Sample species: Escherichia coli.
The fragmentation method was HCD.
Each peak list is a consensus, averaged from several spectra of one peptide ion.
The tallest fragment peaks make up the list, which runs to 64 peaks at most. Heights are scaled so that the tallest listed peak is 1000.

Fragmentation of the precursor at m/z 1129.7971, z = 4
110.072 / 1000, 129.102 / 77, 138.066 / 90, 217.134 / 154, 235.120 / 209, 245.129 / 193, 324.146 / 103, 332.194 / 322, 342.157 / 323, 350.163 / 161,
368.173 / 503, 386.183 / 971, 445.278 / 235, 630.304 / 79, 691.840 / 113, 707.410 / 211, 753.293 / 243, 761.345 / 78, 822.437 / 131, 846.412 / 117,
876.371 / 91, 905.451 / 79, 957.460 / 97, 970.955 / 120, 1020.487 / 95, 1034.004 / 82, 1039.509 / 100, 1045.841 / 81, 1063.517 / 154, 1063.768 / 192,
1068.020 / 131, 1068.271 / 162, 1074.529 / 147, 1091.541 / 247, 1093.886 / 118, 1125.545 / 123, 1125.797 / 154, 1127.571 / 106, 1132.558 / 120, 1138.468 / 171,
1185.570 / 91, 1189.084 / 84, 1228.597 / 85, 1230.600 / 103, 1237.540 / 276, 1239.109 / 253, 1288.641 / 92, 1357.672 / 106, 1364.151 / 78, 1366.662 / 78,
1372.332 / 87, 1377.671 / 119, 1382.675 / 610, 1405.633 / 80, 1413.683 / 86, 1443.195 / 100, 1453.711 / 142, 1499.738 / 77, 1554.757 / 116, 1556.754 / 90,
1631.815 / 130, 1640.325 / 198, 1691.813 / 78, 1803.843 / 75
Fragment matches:
H immonium: 110.072
y1-18: 129.102
internal-PF-28: 217.134
internal-HP: 235.120
internal-PF: 245.129
y3: 332.194
b3-18: 368.173
b3: 386.183
y4: 445.278
b5: 630.304
y13^2: 691.840
y6: 707.410
internal-PFMDFD: 753.293
b6: 761.345
y7: 822.437
y16^2: 846.412
b7: 876.371
b17^2: 970.955
b18^2: 1020.487
y22^2: 1074.529
y10: 1091.541
y33^3: 1093.886
parent-17^4: 1125.545
parent-17^4 isotope: 1125.797
b9: 1138.468
y11: 1228.597
y25-17^2: 1230.600
b10: 1237.540
y25^2: 1239.109
y26^2: 1288.641
y40^3: 1377.671
y13: 1382.675
b12: 1405.633
y29^2: 1443.195
y14: 1453.711
y30^2: 1499.738
y15: 1554.757
y33^2: 1640.325
y16: 1691.813
b16: 1803.843
Assignment: FTHPFMDFDVPAILGDHVTLDAGTGAVHTAPGHGPDDYVIGQK
Confidence in the match: very strong
PTMs: none
Theoretical neutral mass: 4515.1594 Da
Matched intensity: 75%